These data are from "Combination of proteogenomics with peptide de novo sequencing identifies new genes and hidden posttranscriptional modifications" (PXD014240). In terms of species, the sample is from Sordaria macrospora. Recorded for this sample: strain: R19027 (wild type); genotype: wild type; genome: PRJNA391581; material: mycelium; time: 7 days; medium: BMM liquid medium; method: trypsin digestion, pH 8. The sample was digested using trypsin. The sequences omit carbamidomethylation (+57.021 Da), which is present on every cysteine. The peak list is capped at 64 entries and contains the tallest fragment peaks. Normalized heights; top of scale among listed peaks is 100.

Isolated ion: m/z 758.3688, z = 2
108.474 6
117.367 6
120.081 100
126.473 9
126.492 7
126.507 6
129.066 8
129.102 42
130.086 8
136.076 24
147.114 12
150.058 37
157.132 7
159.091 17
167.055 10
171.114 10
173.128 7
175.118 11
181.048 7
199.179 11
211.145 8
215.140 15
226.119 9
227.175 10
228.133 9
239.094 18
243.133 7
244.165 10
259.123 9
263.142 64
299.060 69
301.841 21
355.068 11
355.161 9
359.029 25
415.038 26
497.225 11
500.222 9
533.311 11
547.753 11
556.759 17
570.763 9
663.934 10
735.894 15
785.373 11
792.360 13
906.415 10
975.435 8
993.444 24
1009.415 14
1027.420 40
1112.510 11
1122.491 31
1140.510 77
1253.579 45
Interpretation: IPEEHWNSFILM
Confidence: confident
PTMs: none; Chemical formula: C71H102N16O19S; Precursor mass error: +0.2 ppm; Matched intensity: 47%; Organism: Sordaria macrospora; Stretches of unproven order: I1-P2, E3-W6
Fragment matches: 120.08 (imm F), 150.06 (y1), 159.09 (imm W), 199.18 (IL-28 internal), 211.15 (b2), 227.18 (IL internal), 263.14 (y2), 497.23 (b8^2+), 570.76 (b9^2+), 792.36 (b6), 906.42 (b7), 975.44 (b8-18), 993.44 (b8), 1112.51 (a9), 1122.49 (b9-18), 1140.51 (b9), 1253.58 (b10)